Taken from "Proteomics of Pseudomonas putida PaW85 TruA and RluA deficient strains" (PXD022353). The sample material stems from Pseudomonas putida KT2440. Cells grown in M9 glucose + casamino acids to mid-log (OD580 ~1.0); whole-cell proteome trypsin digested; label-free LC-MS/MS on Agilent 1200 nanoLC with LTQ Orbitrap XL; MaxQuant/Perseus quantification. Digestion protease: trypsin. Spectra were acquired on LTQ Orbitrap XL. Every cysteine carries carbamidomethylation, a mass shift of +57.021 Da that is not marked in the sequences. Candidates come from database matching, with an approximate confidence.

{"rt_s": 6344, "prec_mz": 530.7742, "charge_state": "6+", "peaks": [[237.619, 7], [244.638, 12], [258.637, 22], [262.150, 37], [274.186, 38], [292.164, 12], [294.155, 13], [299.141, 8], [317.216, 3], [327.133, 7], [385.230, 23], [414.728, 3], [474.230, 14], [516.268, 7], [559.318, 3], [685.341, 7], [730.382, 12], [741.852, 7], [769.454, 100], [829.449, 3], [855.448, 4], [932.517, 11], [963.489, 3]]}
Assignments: 237.619 -> y(4)^2 | 258.637 -> b(4)^2 | 262.150 -> y(2) | 294.155 -> b(5)^2 | 414.728 -> b(8)^2 | 474.230 -> y(4) | 516.268 -> b(4) | 730.382 -> y(7) | 741.852 -> y(14)^2 | 829.449 -> y(8)
Ranked matches:
1) HQLHAAGLADKVQVASAGTGDWHVGKAPDSR - 0.90
Elemental formula: C137H215N45O43
Monoisotopic mass: 3178.6020 Da
Mass error: -0.2 ppm
Matched intensity: 35%
Bonds covered: 8 of 30
Protein match: protein-tyrosine-phosphatase (etp, Q88LM6)
Location: 23-53
Organism: Pseudomonas putida
Neutral mass: 3178.602 Da
Order not shown by the fragments: H1-H4, A6-L8, A9-A17, G18-H23, G25-A27, P28-D29, S30-R31